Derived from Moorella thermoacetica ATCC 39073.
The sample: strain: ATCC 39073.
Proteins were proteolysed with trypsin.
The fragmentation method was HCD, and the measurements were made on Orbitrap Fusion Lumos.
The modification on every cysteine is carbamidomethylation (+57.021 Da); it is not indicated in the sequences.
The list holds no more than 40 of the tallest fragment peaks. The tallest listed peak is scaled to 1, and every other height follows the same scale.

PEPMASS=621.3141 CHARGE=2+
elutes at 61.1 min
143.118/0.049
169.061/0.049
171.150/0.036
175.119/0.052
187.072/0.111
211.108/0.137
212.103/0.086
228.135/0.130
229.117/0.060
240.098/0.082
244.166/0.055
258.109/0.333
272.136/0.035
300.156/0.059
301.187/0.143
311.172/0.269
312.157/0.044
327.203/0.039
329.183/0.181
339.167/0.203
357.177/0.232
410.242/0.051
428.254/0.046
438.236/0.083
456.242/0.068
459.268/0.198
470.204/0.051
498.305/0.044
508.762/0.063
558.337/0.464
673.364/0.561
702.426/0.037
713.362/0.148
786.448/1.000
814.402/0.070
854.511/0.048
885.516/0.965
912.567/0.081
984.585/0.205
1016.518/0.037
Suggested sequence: (ac)-SVAQTPGWEPK 0.90
Calculated monoisotopic mass: 1240.6088 Da | Mass error: +3.9 ppm | Explained intensity: 7% | Cleavages seen: 4 of 10 | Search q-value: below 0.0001 | From protein: Methyl-viologen-reducing hydrogenase, delta subunit (Maut_01014, A0A1D7X968) | Residues: 2-12 | Species: Neomoorella thermoacetica | Neutral mass: 1240.614 Da | Residues whose order the peaks leave open: S1-V2, Q4-T5, P6-E9, P10-K11
Ions assigned:
  211.108 b2-H2O
  229.117 b2
  244.166 y2
  300.156 b3
  713.362 y6